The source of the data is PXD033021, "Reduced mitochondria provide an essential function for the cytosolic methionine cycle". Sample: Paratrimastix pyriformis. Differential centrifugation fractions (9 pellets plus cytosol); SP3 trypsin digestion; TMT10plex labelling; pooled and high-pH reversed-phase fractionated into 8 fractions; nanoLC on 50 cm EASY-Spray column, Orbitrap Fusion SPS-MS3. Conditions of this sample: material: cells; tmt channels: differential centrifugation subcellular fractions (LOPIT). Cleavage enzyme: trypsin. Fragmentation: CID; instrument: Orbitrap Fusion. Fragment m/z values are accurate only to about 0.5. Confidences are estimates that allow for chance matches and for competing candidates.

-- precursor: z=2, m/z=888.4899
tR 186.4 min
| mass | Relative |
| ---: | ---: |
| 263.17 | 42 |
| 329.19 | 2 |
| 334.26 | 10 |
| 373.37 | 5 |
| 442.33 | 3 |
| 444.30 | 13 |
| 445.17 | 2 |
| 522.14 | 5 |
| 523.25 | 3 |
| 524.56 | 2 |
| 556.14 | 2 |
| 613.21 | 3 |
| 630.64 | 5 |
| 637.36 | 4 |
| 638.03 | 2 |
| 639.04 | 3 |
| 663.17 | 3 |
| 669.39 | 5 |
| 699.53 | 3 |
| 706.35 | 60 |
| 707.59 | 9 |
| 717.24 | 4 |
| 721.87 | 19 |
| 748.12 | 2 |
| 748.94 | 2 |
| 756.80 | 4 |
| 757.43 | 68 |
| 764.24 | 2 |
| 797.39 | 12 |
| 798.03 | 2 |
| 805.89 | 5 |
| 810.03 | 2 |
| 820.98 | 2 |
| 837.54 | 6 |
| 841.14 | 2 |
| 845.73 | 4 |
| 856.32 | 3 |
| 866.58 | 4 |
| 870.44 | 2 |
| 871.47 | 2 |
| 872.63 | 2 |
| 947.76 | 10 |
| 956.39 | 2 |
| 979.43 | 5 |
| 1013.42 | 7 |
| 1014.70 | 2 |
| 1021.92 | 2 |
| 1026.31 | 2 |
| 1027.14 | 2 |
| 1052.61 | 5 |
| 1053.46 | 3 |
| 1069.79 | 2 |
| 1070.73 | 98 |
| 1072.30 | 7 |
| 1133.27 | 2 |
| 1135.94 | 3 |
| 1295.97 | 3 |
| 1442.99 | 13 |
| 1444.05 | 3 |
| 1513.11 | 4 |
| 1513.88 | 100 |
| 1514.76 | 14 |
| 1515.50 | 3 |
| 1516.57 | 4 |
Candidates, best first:
- [TMT6plex]-VLNLQSWPQFAPF 99%
Modifications: a TMT 6/10/11-plex tag on the N-terminus
Share of listed intensity explained: 60%
Bond coverage: 7 of 12
Peptide ends: one end was not made by the enzyme
Ions assigned:
263.17 → y2
329.19 → b1
334.26 → y3
442.33 → b2
669.39 → b4
706.35 → y6
797.39 → b5
866.58 → b6-H2O
979.43 → y8
1052.61 → b7-H2O
1053.46 → b7-H2O isotope
1070.73 → b7
1442.99 → b10
1444.05 → b10 isotope
1513.88 → b11
1514.76 → b11 isotope